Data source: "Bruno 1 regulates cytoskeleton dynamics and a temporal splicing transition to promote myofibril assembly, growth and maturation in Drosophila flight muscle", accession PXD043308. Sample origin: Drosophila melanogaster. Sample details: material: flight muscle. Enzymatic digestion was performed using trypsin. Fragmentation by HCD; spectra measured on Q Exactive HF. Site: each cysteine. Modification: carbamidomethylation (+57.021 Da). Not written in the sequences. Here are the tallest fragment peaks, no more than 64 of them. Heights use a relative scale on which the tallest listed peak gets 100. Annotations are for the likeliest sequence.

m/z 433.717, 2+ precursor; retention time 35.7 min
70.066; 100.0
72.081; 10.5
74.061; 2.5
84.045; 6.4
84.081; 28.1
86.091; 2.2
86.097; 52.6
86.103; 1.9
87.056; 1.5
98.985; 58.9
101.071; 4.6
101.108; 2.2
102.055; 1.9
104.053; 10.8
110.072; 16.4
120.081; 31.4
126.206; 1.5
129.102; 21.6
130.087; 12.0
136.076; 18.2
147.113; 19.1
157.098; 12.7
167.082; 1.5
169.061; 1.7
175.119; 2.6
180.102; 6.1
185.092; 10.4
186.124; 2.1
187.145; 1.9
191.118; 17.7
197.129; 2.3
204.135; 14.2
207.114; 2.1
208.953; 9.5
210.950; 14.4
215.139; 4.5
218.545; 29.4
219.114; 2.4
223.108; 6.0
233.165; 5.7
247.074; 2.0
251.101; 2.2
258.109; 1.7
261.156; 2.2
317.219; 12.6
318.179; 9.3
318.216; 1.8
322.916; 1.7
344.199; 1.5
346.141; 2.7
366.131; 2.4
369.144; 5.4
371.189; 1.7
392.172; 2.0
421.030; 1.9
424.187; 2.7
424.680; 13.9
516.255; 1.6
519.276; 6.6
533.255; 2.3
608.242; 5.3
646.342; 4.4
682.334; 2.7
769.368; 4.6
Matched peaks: [(147.11, "y1+ +K"), (204.14, "y2+ +G"), (317.22, "y3+ +L"), (519.28, "y5+ +SD"), (682.33, "y6+ +Y"), (769.37, "y7+ +S"), (185.09, "b2+ +PS"), (129.10, "y1-H2O+"), (130.09, "y1-NH3+"), (186.12, "y2-H2O+"), (167.08, "b2-H2O+"), (157.10, "a2+"), (223.11, "int(SY-CO)"), (251.10, "int(SY)"), (366.13, "int(YSD)"), (70.07, "Imm-P"), (84.08, "Imm-K-NH3"), (86.10, "Imm-L/I"), (101.11, "Imm-K"), (136.08, "Imm-Y")]
Rank 1: PSYSDLGK
Match confidence: very strong
Modified residues: none | Molecular formula: C38H59N9O14 | Monoisotopic mass: 865.4181 Da | Explained intensity: 51% | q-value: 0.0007 | Protein match: Voltage-dependent anion-selective channel (porin, Q94920) | Residues: 4-11 | Organism: Drosophila melanogaster | Peptide ends: one end was not made by the enzyme | Order taken from the database: S4-D5